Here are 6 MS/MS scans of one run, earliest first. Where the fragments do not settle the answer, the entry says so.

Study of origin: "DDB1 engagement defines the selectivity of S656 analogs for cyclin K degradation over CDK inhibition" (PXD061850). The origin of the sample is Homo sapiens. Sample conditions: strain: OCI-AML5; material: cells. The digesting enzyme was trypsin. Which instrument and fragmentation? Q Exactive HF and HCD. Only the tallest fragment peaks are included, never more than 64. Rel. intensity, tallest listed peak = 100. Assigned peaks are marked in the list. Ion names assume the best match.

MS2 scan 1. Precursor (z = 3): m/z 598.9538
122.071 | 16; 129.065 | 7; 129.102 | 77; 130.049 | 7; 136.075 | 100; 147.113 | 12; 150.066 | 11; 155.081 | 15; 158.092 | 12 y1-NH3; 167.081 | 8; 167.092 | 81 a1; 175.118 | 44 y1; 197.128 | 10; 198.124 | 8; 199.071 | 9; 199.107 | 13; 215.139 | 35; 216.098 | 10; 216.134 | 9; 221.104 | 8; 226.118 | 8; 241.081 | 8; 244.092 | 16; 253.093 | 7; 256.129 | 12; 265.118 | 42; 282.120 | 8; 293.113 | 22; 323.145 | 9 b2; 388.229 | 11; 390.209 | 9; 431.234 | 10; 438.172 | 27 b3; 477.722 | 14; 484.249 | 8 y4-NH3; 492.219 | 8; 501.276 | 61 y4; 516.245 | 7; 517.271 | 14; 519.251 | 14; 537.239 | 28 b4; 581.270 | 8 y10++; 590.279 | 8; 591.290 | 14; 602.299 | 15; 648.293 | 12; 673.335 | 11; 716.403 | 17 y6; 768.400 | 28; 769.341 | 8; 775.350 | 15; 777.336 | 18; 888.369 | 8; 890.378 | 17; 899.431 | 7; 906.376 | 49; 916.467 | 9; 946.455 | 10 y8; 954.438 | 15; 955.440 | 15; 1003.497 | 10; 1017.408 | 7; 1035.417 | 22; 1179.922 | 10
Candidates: {"[Carbamidomethyl]-HQDVPSQDDSKPTQR": "outside chance", "H[Carbamidomethyl]QDVPSQDDSKPTQR": "outside chance"}
Same sequence; the site is what is uncertain.

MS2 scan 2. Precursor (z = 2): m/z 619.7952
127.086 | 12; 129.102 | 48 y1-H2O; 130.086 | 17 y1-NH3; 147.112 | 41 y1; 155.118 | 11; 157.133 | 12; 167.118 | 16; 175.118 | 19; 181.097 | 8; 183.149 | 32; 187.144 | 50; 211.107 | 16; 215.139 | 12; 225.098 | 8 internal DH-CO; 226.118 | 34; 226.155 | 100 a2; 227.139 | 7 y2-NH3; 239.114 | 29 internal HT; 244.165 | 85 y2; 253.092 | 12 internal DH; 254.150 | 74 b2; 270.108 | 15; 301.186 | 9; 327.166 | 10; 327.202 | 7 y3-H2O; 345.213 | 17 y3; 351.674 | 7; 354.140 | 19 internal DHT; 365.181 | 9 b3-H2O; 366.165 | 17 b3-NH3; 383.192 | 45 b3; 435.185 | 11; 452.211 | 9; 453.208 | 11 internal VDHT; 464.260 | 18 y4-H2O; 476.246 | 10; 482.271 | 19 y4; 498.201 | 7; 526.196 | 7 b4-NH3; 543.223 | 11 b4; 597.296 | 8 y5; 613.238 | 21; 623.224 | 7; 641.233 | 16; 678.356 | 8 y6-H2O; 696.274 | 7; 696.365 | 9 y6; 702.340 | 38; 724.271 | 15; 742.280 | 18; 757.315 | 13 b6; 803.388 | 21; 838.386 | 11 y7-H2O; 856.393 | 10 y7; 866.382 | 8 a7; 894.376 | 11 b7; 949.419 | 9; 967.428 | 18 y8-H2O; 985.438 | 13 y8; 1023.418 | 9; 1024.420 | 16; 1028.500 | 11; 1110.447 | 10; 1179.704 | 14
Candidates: {"[Delta:H(2)C(2)]-LNEC[Carbamidomethyl]VDHTPK": "probable"}

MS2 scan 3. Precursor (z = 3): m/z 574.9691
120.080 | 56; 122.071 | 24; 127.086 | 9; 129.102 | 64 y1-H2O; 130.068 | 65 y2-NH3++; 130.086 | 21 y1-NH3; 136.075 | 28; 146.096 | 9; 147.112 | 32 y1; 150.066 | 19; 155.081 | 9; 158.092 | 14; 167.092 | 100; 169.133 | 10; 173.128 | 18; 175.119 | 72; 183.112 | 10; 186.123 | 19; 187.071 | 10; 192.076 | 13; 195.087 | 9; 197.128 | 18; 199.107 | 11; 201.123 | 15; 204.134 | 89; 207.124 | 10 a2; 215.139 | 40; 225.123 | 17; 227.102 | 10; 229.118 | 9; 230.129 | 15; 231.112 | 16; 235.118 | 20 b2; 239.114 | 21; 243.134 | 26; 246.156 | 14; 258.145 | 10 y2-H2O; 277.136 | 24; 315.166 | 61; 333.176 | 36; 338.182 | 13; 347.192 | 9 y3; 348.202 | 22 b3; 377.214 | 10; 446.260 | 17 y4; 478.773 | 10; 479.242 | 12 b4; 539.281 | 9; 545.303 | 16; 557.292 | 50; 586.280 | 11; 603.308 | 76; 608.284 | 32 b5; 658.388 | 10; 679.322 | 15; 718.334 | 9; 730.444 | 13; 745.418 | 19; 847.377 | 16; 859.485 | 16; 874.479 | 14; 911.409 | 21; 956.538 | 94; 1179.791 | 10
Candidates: {"[Delta:H(2)C(2)]-AHLMEIQVNGGTVAEK": "probable"}

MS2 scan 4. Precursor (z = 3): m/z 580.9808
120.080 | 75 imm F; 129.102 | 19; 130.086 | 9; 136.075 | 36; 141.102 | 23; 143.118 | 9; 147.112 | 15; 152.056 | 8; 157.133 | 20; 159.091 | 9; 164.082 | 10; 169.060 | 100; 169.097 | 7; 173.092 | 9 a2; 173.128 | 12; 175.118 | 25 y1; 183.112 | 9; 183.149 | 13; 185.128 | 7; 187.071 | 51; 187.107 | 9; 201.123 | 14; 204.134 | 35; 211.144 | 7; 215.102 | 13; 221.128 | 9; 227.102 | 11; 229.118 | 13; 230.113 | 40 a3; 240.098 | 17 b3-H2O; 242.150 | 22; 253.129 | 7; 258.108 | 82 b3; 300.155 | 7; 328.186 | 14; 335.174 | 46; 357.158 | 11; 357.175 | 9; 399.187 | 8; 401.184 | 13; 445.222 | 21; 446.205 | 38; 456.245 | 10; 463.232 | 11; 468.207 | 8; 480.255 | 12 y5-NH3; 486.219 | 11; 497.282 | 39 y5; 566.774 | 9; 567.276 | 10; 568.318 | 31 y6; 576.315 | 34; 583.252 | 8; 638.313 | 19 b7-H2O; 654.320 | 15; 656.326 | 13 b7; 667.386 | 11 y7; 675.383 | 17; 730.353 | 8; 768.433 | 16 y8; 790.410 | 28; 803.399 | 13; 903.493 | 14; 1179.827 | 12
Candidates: {"[Delta:H(2)C(2)]-SSGPTSLFAVTVAPPGAR": "uncertain"}

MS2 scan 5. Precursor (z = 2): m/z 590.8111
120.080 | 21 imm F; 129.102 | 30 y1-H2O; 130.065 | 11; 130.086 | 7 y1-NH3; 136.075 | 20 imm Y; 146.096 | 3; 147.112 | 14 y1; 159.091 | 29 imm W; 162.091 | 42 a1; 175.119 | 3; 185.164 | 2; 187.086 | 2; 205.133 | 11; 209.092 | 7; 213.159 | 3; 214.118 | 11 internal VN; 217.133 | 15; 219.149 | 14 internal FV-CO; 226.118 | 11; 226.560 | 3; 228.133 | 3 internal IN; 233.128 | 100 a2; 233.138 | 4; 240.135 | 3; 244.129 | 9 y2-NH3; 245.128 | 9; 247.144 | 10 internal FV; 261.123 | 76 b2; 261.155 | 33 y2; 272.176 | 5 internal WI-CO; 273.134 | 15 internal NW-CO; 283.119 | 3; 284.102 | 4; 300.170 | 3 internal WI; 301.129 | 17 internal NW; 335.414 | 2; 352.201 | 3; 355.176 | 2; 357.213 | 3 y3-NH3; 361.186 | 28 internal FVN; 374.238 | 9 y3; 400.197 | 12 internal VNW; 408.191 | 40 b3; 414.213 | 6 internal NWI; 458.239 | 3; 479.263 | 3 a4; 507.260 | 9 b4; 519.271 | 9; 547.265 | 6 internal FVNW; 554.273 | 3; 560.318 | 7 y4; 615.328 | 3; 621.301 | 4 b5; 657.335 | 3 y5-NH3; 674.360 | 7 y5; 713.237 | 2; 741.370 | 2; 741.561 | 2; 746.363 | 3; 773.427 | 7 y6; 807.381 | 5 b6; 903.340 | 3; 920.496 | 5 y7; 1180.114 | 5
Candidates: {"[Delta:H(2)C(2)]-YAFVNWINK": "probable"}

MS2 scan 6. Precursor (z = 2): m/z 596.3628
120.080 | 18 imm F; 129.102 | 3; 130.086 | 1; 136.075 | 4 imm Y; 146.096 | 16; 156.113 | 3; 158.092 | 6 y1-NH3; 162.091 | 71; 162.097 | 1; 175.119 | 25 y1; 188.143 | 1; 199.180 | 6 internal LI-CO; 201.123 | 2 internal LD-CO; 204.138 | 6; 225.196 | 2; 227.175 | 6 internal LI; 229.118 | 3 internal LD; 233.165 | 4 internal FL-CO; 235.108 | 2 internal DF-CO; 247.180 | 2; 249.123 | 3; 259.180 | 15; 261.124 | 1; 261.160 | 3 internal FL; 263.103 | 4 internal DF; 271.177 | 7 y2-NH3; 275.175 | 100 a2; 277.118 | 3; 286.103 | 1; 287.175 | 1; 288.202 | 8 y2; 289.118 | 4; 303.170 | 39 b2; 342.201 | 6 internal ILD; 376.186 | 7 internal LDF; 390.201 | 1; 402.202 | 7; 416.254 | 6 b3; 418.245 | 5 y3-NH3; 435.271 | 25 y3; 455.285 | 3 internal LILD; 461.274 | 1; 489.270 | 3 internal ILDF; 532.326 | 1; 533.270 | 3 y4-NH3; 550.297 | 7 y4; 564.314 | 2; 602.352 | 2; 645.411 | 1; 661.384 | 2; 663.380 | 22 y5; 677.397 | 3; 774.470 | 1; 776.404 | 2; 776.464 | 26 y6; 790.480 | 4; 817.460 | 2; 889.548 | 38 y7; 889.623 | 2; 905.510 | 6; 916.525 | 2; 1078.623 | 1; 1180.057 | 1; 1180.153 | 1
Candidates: {"[Delta:H(2)C(2)]-LYLILDFLR": "favoured"}